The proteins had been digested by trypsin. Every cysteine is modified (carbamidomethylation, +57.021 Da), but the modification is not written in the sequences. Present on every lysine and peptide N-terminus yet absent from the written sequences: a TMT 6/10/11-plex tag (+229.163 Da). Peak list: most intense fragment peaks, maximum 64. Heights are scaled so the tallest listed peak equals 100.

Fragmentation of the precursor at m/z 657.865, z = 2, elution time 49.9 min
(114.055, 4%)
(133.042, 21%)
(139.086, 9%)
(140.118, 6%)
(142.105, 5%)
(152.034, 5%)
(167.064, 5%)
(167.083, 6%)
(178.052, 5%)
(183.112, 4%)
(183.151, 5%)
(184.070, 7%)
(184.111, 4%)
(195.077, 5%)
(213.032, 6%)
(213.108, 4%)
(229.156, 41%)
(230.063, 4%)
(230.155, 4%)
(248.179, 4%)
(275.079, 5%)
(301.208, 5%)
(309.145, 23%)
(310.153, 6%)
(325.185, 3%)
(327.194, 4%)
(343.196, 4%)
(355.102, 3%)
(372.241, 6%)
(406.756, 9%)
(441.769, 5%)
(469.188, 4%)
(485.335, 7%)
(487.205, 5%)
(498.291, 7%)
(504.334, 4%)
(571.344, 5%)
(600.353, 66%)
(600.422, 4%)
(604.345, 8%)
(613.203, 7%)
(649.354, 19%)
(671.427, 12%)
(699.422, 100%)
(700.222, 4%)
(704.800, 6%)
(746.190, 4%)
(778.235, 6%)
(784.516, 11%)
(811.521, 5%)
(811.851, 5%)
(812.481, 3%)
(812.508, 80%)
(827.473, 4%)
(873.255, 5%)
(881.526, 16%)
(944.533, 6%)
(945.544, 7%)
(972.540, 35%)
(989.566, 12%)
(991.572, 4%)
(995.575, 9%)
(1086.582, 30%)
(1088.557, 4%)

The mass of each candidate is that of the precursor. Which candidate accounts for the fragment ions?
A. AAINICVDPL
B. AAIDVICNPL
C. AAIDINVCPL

B, peptide AAIDVICNPL.

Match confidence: 0.99
Peak annotations:
229.156	y2
343.196	y3
301.208	b1
372.241	b2
485.335	b3
600.353	b4
699.422	b5
812.508	b6
972.540	b7
1086.582	b8
325.185	y3-H2O
671.427	a5
784.516	a6
649.354	precursor-NH3++
275.079	internal-CN
133.042	immonium C(cam)